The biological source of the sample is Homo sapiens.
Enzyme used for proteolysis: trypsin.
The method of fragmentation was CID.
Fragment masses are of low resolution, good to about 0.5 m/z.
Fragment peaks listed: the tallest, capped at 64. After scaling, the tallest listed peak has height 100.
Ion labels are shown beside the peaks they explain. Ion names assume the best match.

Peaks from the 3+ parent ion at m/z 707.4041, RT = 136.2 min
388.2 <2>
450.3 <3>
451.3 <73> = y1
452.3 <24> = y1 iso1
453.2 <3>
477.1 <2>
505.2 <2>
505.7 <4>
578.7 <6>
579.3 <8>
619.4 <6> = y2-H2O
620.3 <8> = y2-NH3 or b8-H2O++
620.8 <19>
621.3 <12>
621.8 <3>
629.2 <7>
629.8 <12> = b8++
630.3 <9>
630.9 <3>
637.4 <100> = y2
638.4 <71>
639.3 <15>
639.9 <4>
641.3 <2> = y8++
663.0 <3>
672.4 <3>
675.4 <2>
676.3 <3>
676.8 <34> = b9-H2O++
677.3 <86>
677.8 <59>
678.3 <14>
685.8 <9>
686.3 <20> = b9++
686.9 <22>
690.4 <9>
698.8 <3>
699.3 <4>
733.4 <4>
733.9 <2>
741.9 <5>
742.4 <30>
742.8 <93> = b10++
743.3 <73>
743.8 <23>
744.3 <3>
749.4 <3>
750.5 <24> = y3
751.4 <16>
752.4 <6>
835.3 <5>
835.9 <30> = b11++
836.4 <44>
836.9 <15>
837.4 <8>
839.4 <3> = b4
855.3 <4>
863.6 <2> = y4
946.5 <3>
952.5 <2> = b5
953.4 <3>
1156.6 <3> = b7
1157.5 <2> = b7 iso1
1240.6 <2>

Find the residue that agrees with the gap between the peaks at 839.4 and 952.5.
The gap equals 113.1 and corresponds to leucine or isoleucine (L/I), which has a residue mass of 113.1.

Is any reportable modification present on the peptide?
Yes, a TMTpro tag on the N-terminus and a TMTpro tag on K12.

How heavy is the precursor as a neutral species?
Result 2119.190 Da; calc: (m/z − 1.00728) × 3.

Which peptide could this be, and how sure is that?
[+304.2071]-QDYQLGFTLIWK[+304.2071] - 0.99

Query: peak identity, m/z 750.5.
The signal at m/z 750.5 is annotated y3: the last 3 residues (IWK), charge 1+.

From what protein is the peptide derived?
Aminoacyl tRNA synthase complex-interacting multifunctional protein 2 (AIMP2, Q13155), residues 179 to 190.

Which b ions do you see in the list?
b4, b5, b7, b8, b9, b10 and b11.